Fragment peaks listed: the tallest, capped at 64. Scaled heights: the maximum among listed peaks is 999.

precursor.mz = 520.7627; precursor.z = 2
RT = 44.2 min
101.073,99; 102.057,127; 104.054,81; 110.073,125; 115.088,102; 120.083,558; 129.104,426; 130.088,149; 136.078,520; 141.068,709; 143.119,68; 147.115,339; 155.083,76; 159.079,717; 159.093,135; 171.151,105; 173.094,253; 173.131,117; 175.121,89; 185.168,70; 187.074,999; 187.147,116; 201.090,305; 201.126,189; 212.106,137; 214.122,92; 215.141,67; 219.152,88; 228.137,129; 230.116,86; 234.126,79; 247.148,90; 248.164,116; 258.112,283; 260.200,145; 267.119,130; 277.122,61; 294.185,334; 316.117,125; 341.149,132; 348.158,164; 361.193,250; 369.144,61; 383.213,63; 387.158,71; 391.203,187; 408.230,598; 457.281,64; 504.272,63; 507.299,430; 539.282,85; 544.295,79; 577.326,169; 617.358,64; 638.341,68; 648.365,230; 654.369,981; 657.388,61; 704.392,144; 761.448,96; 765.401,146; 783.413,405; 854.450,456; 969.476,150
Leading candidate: ADAEFVNFK
Posterior probability: 0.99
Cleavages seen: 8 of 8
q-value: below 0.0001
Neutral mass: 1039.511 Da
Labelled peaks:
101.073,99 none; 102.057,127 E immonium; 104.054,81 none; 110.073,125 none; 115.088,102 none; 120.083,558 F immonium; 129.104,426 y1-H2O; 130.088,149 y1-NH3; 136.078,520 none; 141.068,709 none; 143.119,68 none; 147.115,339 y1; 155.083,76 none; 159.079,717 a2; 159.093,135 none; 171.151,105 none; 173.094,253 int. AE-CO; 173.131,117 none; 175.121,89 none; 185.168,70 none; 187.074,999 b2; 187.147,116 none; 201.090,305 int. AE; 201.126,189 none; 212.106,137 none; 214.122,92 int. VN; 215.141,67 none; 219.152,88 int. FV-CO; 228.137,129 none; 230.116,86 a3; 234.126,79 none; 247.148,90 int. FV; 248.164,116 none; 258.112,283 b3; 260.200,145 none; 267.119,130 none; 277.122,61 int. EF; 294.185,334 y2; 316.117,125 int. DAE; 341.149,132 none; 348.158,164 int. AEF; 361.193,250 int. FVN; 369.144,61 b4-H2O; 383.213,63 none; 387.158,71 b4; 391.203,187 y3-NH3; 408.230,598 y3; 457.281,64 none; 504.272,63 none; 507.299,430 y4; 539.282,85 none; 544.295,79 none; 577.326,169 none; 617.358,64 none; 638.341,68 none; 648.365,230 none; 654.369,981 y5; 657.388,61 none; 704.392,144 none; 761.448,96 none; 765.401,146 y6-H2O; 783.413,405 y6; 854.450,456 y7; 969.476,150 y8

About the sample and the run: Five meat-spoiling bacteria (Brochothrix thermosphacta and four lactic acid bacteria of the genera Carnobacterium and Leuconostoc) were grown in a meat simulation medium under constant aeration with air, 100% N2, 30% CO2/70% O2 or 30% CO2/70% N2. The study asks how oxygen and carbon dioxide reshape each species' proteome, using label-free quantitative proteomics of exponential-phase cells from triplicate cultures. Recorded for this sample: material: bacterial cells; medium: meat simulation medium; time: exponential growth phase. enzyme=trypsin. Note that the data were acquired on Q Exactive HF-X with HCD fragmentation.